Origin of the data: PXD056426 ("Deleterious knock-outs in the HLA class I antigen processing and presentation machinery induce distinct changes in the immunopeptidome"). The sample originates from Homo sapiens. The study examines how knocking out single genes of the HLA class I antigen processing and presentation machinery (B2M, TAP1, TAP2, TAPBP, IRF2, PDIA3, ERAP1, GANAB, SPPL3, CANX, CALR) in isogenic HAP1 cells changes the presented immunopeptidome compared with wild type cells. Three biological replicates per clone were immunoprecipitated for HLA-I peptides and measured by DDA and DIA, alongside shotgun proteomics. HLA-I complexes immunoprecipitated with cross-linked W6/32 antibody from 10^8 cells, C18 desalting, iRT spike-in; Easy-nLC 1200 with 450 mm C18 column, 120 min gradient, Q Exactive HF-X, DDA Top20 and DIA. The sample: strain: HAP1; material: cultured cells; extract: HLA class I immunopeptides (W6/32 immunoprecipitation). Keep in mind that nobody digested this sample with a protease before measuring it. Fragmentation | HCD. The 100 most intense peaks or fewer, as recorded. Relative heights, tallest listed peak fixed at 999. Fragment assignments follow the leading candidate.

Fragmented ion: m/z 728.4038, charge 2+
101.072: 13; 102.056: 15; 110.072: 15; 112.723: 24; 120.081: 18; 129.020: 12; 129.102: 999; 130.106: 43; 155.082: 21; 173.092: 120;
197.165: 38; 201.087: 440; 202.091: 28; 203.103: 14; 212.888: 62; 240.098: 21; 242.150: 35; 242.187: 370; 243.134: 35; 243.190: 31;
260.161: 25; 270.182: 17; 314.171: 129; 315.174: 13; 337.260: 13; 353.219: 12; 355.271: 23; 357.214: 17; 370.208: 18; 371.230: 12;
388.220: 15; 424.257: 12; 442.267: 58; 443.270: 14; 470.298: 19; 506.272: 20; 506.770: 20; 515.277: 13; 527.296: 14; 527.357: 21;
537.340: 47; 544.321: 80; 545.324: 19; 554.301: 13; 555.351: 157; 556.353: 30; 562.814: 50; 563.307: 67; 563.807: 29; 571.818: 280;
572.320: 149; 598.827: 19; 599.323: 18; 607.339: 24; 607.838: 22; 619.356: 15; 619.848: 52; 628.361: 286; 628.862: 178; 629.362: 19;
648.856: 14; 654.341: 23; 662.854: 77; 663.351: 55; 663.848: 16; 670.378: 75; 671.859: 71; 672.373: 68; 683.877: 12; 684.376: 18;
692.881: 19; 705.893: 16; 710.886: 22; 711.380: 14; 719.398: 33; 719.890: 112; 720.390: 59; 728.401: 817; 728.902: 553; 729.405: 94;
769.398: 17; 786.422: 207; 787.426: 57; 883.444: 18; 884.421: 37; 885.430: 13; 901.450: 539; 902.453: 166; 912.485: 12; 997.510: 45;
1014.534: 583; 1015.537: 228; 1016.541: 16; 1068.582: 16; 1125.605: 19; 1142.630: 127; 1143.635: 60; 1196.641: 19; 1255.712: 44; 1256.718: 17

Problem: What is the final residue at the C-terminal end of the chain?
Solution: Leucine or isoleucine (L/I).

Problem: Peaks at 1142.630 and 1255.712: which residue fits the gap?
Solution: Observed 113.082, residue mass 113.084, matched to leucine or isoleucine (L/I).

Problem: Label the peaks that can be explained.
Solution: 101.07 is imm Q | 102.06 is imm E | 173.09 is a2 | 201.09 is b2 | 202.09 is b2 13C | 242.15 is y2-H2O | 242.19 is internal LK | 243.13 is y2-NH3 | 243.19 is internal LK 13C | 260.16 is y2 | 314.17 is b3 | 315.17 is b3 13C | 353.22 is internal ELK-H2O | 355.27 is internal LKI | 357.21 is internal KID | 370.21 is y3-H2O | 371.23 is internal ELK | 388.22 is y3 | 424.26 is b4-H2O | 442.27 is b4 | 443.27 is b4 13C | 470.30 is internal LKID | 527.30 is y4-NH3 | 527.36 is a5 | 537.34 is b5-H2O | 544.32 is y4 | 545.32 is y4 13C | 555.35 is b5 | 556.35 is b5 13C | 562.81 is y9-H2O²⁺ | 563.31 is y9-NH3²⁺ | 563.81 is y9-NH3²⁺ 13C | 571.82 is y9²⁺ | 572.32 is y9²⁺ 13C | 598.83 is b10²⁺ | 599.32 is b10²⁺ 13C | 619.36 is y10-H2O²⁺ | 619.85 is y10-NH3²⁺ | 628.36 is y10²⁺ | 628.86 is y10²⁺ 13C | 629.36 is y10²⁺ 13C2 | 654.34 is b11-NH3²⁺ | 662.85 is b11²⁺ | 663.35 is b11²⁺ 13C | 663.85 is b11²⁺ 13C2 | 670.38 is b6 | 672.37 is y5 | 683.88 is y11-H2O²⁺ | 684.38 is y11-H2O²⁺ 13C | 692.88 is y11²⁺ | 719.40 is precursor-H2O²⁺ | 719.89 is precursor-NH3²⁺ | 720.39 is precursor-NH3²⁺ 13C | 728.40 is precursor²⁺ | 728.90 is precursor²⁺ 13C | 729.41 is precursor²⁺ 13C2 | 769.40 is y6-NH3 | 786.42 is y6 | 787.43 is y6 13C | 883.44 is y7-H2O | 884.42 is y7-NH3 | 885.43 is y7-NH3 13C | 901.45 is y7 | 902.45 is y7 13C | 912.49 is b8 | 997.51 is y8-NH3 | 1014.53 is y8 | 1015.54 is y8 13C | 1016.54 is y8 13C2 | 1068.58 is b9 | 1125.61 is y9-NH3 | 1142.63 is y9 | 1143.64 is y9 13C | 1196.64 is b10 | 1255.71 is y10 | 1256.72 is y10 13C

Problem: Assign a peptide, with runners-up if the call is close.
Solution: AELKIDNQRQQL
Conf.: 99%

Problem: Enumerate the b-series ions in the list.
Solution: b2, b3, b4, b5, b6, b8, b9, b10 and b11.